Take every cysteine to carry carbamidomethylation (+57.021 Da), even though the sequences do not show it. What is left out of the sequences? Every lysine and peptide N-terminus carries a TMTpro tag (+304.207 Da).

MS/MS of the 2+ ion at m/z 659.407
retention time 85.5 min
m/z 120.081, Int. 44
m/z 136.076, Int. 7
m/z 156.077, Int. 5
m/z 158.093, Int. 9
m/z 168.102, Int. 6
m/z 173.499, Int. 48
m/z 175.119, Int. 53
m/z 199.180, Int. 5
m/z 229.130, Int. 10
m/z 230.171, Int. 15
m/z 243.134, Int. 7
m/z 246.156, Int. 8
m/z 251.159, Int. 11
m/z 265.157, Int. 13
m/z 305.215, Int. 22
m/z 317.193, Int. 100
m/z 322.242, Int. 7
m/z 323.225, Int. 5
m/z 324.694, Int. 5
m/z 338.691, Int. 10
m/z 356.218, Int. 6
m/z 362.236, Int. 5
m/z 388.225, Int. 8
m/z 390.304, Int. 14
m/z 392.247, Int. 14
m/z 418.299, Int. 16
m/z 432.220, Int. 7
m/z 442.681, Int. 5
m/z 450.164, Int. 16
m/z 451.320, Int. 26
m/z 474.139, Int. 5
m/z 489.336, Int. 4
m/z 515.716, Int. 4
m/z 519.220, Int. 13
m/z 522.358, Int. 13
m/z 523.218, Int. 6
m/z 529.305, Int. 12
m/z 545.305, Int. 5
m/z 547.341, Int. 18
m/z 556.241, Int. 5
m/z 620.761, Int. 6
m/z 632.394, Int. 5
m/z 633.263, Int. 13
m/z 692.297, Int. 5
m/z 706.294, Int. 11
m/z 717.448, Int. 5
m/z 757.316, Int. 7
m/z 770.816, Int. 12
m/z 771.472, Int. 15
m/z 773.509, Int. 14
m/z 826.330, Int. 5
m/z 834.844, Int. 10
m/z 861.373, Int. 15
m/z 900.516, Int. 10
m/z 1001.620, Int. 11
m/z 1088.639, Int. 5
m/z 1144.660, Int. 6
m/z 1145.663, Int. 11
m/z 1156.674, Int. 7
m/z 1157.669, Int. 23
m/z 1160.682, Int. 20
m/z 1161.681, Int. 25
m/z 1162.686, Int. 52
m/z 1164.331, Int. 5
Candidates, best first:
#1 IELLIDAAR (99%)
Modified residues: only the fixed ones; Molecular formula: C53[13C]7H105N13[15N]2O17; Monoisotopic mass: 1316.7988 Da; Matched intensity: 36%; Bonds covered: 7 of 8; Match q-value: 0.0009; Organism: Rattus norvegicus; Stretches of unproven order: none
Assignments: 158.093 y1-NH3, 175.119 y1, 229.130 y2-NH3, 246.156 y2, 305.215 intact tag, 317.193 y3, 356.218 int(ELL), 390.304 a1, 418.299 b1, 432.220 y4, 545.305 y5, 547.341 b2, 771.472 y7, 773.509 b4, 900.516 y8, 1001.620 b6

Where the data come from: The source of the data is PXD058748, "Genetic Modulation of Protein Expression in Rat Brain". Derived from Rattus norvegicus. Conditions of this sample: material: whole brain. The protease used was trypsin. Fragmentation: HCD; instrument: Orbitrap Fusion.